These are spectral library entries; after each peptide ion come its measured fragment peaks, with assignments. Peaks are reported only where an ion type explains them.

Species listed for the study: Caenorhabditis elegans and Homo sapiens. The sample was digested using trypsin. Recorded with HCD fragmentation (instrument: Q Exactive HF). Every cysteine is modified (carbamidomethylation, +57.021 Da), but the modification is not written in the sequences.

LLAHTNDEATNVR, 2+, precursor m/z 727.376
102.056 [17] "immonium E" | 110.072 [100] "immonium H" |
175.119 [54] "y1" | 199.181 [29] "a2" |
227.176 [35] "b2" | 536.321 [12] "b5" |
569.766 [71] "y10-H2O²⁺" | 578.776 [57] "y10²⁺" |
605.284 [21] "y11-H2O²⁺" | 614.292 [25] "y11²⁺" |
670.833 [14] "y12²⁺" | 689.355 [24] "y6" |
718.376 [24] "precursor-H2O²⁺" | 804.381 [15] "y7" |
918.426 [38] "y8" | 1019.474 [69] "y9" |
1156.526 [22] "y10"
Certainty: firm

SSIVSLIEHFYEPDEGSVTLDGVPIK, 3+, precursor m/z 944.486
260.197 [20] "y2" | 270.145 [30] "b3-H2O" |
288.152 [25] "b3" | 342.128 [14] "internal EPD" |
357.250 [100] "y3" | 399.152 [9] "internal PDEG" |
513.340 [23] "y5" | 628.365 [14] "y6" |
713.875 [17] "y14²⁺" | 741.465 [11] "y7" |
842.513 [26] "y8" | 933.444 [11] "y17²⁺" |
941.556 [14] "y9" | 966.519 [10] "b9" |
1085.614 [19] "y11" | 1113.594 [18] "b10" |
1276.651 [15] "b11" | 1312.638 [9] "y13-NH3" |
1405.705 [29] "b12" | 1426.738 [24] "y14"
Certainty: firm

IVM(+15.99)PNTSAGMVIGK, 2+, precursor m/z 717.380
129.103 [55] "y1-H2O" | 130.087 [23] "y1-NH3" |
147.113 [48] "y1" | 185.165 [60] "a2" |
186.124 [11] "y2-H2O" | 187.108 [16] "y2-NH3" |
204.135 [49] "y2" | 213.160 [100] "b2" |
216.098 [11] "internal SAG" | 296.197 [14] "b3-CH4SO" |
313.151 [17] "internal PNT" | 317.219 [30] "y3" |
360.196 [45] "b3" | 537.785 [17] "y11²⁺" |
579.305 [14] "y12-CH4SO²⁺" | 604.346 [12] "y6" |
611.297 [11] "y12²⁺" | 675.381 [13] "y7" |
762.417 [16] "y8" | 863.469 [14] "y9" |
1074.565 [76] "y11"
Certainty: firm

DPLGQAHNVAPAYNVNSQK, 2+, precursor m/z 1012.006
147.113 [53] "y1" | 185.092 [19] "a2" |
362.205 [41] "y3" | 476.246 [56] "y4" |
582.289 [32] "b6" | 689.361 [27] "y6" |
833.393 [31] "b8" | 932.462 [52] "b9" |
954.490 [61] "y18²⁺" | 1003.496 [76] "b10" |
1020.506 [100] "y9" | 1091.550 [67] "y10" |
1304.673 [42] "y12" | 1441.721 [28] "y13" |
1512.769 [22] "y14" | 1661.825 [25] "b16"
Certainty: firm

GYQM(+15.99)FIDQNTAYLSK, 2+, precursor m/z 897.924
129.103 [34] "y1-H2O" | 130.087 [31] "y1-NH3" |
136.076 [100] "immonium Y" | 147.113 [40] "y1" |
193.097 [76] "a2" | 216.098 [14] "internal NT" |
216.135 [15] "y2-H2O" | 221.092 [45] "b2" |
234.145 [94] "y2" | 244.093 [13] "internal DQ" |
267.118 [11] "internal M(+15.99)F-CO" | 276.101 [26] "internal QM(+15.99)" |
292.130 [12] "internal YQ" | 295.110 [18] "internal M(+15.99)F" |
347.229 [55] "y3" | 349.151 [70] "b3" |
408.196 [14] "internal M(+15.99)FI" | 496.188 [29] "b4" |
510.292 [58] "y4" | 579.255 [11] "b5-CH4SO" |
581.337 [23] "y5" | 615.261 [11] "a5" |
643.262 [11] "b5" | 682.378 [23] "y6" |
778.873 [11] "y13-H2O²⁺" | 779.375 [15] "y13-NH3²⁺" |
796.421 [20] "y7" | 907.455 [21] "y8-NH3" |
924.471 [27] "y8" | 1039.505 [77] "y9" |
1152.598 [38] "y10" | 1299.659 [37] "y11"
Certainty: firm

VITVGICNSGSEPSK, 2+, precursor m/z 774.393
129.102 [48] "y1-H2O" | 130.087 [28] "y1-NH3" |
147.113 [44] "y1" | 185.165 [100] "a2" |
213.159 [61] "b2" | 234.145 [13] "y2" |
258.144 [29] "internal TVG" | 270.181 [14] "internal VGI" |
296.197 [63] "b3-H2O" | 314.207 [41] "b3" |
331.198 [52] "y3" | 395.265 [12] "b4-H2O" |
442.229 [14] "y4-H2O" | 604.293 [21] "y6" |
691.324 [17] "y7" | 805.367 [23] "y8" |
965.400 [51] "y9" | 1135.504 [82] "y11" |
1234.563 [17] "y12" | 1335.613 [30] "y13"
Certainty: firm